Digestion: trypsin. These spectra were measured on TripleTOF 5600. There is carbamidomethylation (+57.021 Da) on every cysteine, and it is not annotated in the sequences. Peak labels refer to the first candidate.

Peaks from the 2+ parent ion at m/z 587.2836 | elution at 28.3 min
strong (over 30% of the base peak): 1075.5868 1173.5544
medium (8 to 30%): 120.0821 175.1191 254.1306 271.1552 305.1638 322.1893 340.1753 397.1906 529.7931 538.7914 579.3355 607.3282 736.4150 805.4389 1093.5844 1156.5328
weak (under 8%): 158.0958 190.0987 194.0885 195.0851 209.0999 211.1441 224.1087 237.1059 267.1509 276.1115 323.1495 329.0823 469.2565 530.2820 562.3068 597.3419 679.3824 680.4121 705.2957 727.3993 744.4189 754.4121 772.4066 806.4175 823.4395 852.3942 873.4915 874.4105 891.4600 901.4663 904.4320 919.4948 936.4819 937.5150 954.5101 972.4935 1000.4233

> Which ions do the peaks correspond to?
175.1191 y1, 322.1893 y2, 469.2565 y3, 679.3824 y5, 736.4150 y6, 271.1552 b2, 705.2957 b6, 305.1638 y2-NH3, 805.4389 y7-H3PO4, 340.1753 b3-H3PO4, 397.1906 b4-H3PO4, 607.3282 b6-H3PO4, 754.4121 b7-H3PO4, 901.4663 b8-H3PO4, 1173.5544 precursor, 120.0821 immonium F

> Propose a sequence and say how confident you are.
NRS[+79.9663]GPLFFR [0.99]

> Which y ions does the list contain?
y1, y2, y3, y5 and y6.

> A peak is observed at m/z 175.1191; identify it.
That's y1 at m/z 175.1191, in other words the last residue (R), charge 1+.

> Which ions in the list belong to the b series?
b2 and b6.

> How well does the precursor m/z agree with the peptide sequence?
Referenced to the computed m/z of 587.2819, the error is +2.9 ppm.